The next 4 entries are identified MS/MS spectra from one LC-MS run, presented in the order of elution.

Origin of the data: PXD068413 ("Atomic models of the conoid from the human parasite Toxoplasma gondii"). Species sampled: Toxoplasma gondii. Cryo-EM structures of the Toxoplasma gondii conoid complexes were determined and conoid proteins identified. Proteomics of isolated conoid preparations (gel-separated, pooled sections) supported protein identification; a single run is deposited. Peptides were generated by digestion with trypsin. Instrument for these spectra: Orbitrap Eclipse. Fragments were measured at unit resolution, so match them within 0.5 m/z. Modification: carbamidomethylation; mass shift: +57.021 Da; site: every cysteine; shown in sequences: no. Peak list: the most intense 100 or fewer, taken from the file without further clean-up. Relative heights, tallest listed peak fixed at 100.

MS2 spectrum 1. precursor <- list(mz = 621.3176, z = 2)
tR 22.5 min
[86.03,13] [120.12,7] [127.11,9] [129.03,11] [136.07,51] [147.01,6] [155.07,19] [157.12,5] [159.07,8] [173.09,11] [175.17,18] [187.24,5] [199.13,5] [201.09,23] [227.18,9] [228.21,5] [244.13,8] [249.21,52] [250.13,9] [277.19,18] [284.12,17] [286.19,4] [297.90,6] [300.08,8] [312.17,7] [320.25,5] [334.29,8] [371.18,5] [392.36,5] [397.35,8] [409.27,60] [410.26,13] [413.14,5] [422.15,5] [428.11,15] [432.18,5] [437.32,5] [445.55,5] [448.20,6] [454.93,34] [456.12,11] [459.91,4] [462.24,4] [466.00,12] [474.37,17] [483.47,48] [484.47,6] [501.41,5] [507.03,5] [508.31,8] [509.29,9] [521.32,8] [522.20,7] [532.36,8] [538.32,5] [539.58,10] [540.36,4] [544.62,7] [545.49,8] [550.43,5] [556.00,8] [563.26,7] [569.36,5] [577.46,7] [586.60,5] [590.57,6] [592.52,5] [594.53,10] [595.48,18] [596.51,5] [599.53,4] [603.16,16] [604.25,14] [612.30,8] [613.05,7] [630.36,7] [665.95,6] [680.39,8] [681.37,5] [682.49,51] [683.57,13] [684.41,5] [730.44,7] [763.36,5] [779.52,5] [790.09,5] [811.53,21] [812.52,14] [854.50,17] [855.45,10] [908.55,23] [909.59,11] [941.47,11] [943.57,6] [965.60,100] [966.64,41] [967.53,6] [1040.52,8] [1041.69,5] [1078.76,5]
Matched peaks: y9 (965.60) | y3 (409.27) | a2 (249.21) | y6 (682.49) | y9^2+ (483.47) | y9 13C (966.64) | y8^2+ (454.93) | y8 (908.55) | y7 (811.53) | y1 (175.17) | y5 (595.48) | b2 (277.19) | y3 13C (410.26) | y6 13C (683.57) | y8 13C (909.59) | y4 (508.31) | precursor-18^2+ (612.30) | b3 (334.29) | a5 (532.36) | y5-18 (577.46) | y3-17 (392.36) | y5 13C (596.51) | y10 (1078.76)
Peptide candidates:
  YLGPESSVPHR 99%
Monoisotopic mass: 1240.6200 Da
Matched intensity: 47%
Backbone bonds with an ion: 9 of 10
Source protein: Immune mapped protein 2 N-terminal domain-containing protein (TGME49_232280, S8F5Z1)
Order not shown by the fragments: P9-H10

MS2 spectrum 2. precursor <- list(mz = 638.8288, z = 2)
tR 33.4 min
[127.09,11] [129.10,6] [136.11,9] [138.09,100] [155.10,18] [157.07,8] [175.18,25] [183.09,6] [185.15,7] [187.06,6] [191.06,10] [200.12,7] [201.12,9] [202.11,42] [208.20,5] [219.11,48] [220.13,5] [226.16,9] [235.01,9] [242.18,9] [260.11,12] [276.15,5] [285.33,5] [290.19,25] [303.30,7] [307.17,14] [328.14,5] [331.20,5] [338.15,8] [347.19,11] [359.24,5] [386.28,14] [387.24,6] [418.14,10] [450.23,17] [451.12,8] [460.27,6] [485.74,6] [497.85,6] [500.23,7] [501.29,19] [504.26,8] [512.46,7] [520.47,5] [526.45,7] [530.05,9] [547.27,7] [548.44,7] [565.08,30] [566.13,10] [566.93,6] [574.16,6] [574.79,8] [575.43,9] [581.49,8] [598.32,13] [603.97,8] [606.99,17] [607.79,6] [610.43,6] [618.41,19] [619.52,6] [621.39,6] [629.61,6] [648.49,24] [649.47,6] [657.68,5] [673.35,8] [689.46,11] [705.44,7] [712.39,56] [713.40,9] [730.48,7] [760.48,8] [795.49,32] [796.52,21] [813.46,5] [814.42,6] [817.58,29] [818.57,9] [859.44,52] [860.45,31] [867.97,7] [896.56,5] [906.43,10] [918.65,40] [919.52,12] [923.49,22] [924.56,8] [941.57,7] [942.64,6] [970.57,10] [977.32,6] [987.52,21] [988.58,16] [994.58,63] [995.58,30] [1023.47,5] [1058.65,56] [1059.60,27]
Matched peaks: b9-18 (712.39) | y10 (918.65) | y9 (817.58) | y1 (175.18) | y6 (618.41) | y10 13C (919.52) | b3 (260.11) | y7 (689.46) | b2-18 (127.09) | b3-18 (242.18) | y9 13C (818.57) | b9-18 13C (713.40) | y8 (760.48) | y5 (547.27) | b9 (730.48) | b5 (460.27) | y13^2+ (610.43) | y6 13C (619.52) | b11-18 (896.56) | a4 (331.20) | y2 (276.15) | b4 (359.24)
Peptide candidates:
  GSDVTGAAALASTR 99%
Monoisotopic mass: 1275.6419 Da
Matched intensity: 21%
Backbone bonds with an ion: 10 of 13
Source protein: Uncharacterized protein (TGME49_232800, S8EZP4)
Order not shown by the fragments: S2-D3, L10-S12

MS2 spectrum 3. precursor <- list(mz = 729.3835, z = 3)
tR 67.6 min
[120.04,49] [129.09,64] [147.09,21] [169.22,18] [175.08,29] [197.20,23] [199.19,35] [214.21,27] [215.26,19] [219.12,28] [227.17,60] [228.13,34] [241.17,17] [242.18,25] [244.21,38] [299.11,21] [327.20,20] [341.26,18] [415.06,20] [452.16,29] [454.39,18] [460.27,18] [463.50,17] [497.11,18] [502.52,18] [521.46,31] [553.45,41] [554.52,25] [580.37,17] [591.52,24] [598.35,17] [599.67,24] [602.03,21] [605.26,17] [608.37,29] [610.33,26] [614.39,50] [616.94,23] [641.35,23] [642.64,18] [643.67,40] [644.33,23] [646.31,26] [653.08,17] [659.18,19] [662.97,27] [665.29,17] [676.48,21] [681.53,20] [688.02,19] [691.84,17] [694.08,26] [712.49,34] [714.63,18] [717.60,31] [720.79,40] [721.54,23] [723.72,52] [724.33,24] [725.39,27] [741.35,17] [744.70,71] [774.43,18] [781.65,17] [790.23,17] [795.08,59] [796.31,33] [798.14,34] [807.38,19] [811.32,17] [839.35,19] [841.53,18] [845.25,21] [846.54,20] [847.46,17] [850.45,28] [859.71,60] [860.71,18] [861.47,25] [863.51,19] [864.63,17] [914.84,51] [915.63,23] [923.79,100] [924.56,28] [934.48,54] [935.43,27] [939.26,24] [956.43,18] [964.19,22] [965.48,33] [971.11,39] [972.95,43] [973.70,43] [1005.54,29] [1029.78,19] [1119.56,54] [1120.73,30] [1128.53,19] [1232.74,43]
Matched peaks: y16^2+ (923.79) | y13^2+ (744.70) | y15^2+ (859.71) | y14^2+ (795.08) | precursor-18^3+ (723.72) | immonium F (120.04) | y17^2+ (972.95) | y11^2+ (643.67) | y9^2+ (521.46) | y1 (175.08) | a2 (214.21) | y12^2+ (694.08) | b2 (242.18) | y18^2+ (1029.78) | b3 (341.26) | b5 (598.35) | b5-18 (580.37)
Peptide candidates:
  QLVQETTTPFPFAPNPSRR 99%
Monoisotopic mass: 2185.1280 Da
Matched intensity: 24%
Backbone bonds with an ion: 10 of 18
Source protein: Uncharacterized protein (TGME49_244470, S8GFE9)
Order not shown by the fragments: P9-F10, P11-R18

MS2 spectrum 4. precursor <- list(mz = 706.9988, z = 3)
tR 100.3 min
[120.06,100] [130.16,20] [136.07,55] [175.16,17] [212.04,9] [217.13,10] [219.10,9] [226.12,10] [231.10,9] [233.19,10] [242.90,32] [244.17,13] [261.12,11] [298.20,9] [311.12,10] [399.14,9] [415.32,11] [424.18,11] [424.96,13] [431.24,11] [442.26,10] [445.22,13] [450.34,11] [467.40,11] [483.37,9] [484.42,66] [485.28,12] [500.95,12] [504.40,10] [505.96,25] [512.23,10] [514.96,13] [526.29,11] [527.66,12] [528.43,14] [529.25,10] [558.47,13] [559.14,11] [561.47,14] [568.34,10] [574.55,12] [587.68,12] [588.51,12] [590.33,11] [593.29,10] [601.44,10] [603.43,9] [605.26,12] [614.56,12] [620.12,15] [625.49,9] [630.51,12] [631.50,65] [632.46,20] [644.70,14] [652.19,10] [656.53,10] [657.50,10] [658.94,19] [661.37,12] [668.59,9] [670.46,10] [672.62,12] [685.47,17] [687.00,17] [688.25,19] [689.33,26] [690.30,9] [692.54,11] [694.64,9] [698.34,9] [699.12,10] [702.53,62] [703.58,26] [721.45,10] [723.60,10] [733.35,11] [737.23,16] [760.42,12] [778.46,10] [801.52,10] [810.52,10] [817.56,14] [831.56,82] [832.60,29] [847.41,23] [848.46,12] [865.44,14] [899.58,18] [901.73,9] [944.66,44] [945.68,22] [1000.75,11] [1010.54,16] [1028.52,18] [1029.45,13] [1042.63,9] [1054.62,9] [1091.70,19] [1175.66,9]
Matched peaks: immonium F (120.06) | y7 (831.56) | y4 (484.42) | y5 (631.50) | y6 (702.53) | immonium Y (136.07) | y8 (944.66) | y4^2+ (242.90) | y7 13C (832.60) | y6 13C (703.58) | b7-18 (689.33) | b9-18 (847.41) | y8 13C (945.68) | y5 13C (632.46) | y9 (1091.70) | b10 (1028.52) | y1 (175.16) | y6-17 (685.47) | b9 (865.44) | b10 13C (1029.45) | b10^2+ (514.96) | b9-18 13C (848.46) | y4 13C (485.28) | y4-17 (467.40) | b7-18 13C (690.30)
Peptide candidates:
  CEGSGESASYFLEAFPVLR 99%
Monoisotopic mass: 2117.9728 Da
Matched intensity: 48%
Backbone bonds with an ion: 8 of 18
Source protein: RNA helicase-1 (TGME49_210370, A0A125YV61)
Order not shown by the fragments: C1-S9, P16-L18